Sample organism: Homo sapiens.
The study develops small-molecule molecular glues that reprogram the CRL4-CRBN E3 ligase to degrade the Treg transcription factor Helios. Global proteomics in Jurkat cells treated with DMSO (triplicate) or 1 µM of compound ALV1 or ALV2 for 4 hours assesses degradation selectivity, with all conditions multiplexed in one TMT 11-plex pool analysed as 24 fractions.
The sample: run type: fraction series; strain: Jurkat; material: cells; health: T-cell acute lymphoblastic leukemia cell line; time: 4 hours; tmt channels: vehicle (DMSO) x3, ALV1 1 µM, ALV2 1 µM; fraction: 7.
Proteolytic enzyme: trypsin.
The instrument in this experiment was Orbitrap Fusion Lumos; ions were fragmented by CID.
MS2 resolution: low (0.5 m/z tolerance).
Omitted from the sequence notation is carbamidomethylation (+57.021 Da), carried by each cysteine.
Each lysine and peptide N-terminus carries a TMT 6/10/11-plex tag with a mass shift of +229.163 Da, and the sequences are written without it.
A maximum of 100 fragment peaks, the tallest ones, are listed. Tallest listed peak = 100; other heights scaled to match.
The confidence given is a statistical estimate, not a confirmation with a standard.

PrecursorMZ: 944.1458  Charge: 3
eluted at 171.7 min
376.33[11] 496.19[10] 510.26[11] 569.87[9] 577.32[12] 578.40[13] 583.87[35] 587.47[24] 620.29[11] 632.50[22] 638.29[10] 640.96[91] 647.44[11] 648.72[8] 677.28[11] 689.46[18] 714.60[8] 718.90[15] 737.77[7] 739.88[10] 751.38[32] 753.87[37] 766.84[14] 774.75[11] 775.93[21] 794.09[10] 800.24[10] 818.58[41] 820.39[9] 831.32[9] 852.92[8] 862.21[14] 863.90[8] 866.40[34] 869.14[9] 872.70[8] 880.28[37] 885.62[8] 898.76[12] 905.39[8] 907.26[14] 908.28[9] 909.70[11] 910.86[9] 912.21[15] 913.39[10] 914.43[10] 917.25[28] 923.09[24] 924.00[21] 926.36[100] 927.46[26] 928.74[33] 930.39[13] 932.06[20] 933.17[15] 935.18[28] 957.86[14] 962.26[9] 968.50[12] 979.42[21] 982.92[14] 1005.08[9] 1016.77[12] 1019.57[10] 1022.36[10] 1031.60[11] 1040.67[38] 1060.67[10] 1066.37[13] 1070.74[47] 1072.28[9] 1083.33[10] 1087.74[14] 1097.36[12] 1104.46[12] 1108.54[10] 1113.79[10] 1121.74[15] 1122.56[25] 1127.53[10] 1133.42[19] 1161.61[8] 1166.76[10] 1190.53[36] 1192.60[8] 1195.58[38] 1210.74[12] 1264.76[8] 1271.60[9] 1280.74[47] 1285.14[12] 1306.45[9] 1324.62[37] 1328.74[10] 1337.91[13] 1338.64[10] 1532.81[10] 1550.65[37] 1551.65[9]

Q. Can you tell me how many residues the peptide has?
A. 20 residues long.

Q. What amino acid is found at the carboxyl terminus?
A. Arginine [R].

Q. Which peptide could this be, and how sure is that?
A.
* KPGMFFNPEESELDLT(+27.99)YGNR, probable

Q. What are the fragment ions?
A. 376.33 = y6^2, 583.87 = b6^2, 587.47 = b1, 620.29 = y5-18, 638.29 = y5, 640.96 = b7^2, 689.46 = b8^2, 751.38 = y6, 753.87 = b9^2, 775.93 = y13^2, 818.58 = b10^2, 862.21 = b11^2, 866.40 = y7, 926.36 = b12^2, 979.42 = y8, 982.92 = b13^2, 1019.57 = b5, 1040.67 = b14^2, 1097.36 = b15^2, 1108.54 = y9, 1122.56 = y19^2, 1161.61 = b16^2, 1166.76 = b6, 1195.58 = y10, 1271.60 = b18^2, 1280.74 = b7, 1324.62 = y11, 1328.74 = b19^2, 1550.65 = y13, 1551.65 = y13 iso1

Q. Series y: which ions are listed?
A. y5, y6, y7, y8, y9, y10, y11, y13 and y19.

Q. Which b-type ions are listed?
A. b1, b5, b6, b7, b8, b9, b10, b11, b12, b13, b14, b15, b16, b18 and b19.